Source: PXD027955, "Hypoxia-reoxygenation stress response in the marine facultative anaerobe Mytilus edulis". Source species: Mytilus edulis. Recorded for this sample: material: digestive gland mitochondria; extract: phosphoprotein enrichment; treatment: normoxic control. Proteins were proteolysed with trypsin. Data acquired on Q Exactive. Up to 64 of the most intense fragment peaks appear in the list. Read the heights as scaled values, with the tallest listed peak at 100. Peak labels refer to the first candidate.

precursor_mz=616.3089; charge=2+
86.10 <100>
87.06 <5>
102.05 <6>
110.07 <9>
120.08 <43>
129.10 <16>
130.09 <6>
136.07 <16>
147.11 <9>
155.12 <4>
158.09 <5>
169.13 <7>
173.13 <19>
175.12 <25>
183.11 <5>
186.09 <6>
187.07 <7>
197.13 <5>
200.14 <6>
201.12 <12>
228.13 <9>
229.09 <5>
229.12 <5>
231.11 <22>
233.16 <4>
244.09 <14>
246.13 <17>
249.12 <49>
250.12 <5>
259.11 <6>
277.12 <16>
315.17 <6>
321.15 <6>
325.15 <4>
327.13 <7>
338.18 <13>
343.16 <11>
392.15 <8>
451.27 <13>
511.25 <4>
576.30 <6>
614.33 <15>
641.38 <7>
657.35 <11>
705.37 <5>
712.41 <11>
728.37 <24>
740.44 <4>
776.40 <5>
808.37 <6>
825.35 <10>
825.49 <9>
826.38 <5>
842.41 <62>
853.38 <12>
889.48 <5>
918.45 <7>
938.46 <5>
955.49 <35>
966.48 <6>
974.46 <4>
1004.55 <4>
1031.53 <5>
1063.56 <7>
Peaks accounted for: y1 +R = 175.12, y2 +Y = 338.18, y3 +L = 451.27, y4 +Y = 614.33, y5 +N = 728.37, y6 +N = 842.41, y7 +I = 955.49, b2 +EF = 277.12, y1-NH3 = 158.09, y2-NH3 = 321.15, b2-H2O = 259.11, a1 = 102.05, a2 = 249.12, int. IN-CO = 200.14, int. IN = 228.13, int. NN = 229.09, int. NNY = 392.15, imm(L/I) = 86.10, imm(N) = 87.06, imm(F) = 120.08, imm(Y) = 136.07
Peptide: EFINNYLYR
Posterior probability: 0.99
Molecular formula: C58H82N14O16
Theoretical neutral mass: 1230.6033 Da
Precursor error: -0.1 ppm
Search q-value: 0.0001
Source protein: AFG3 (MEDL_41286, A0A8S3T435)
Protein positions: 151-159
Organism: Mytilus edulis
Observed mass: 1230.603 Da
Order not shown by the fragments: E1-F2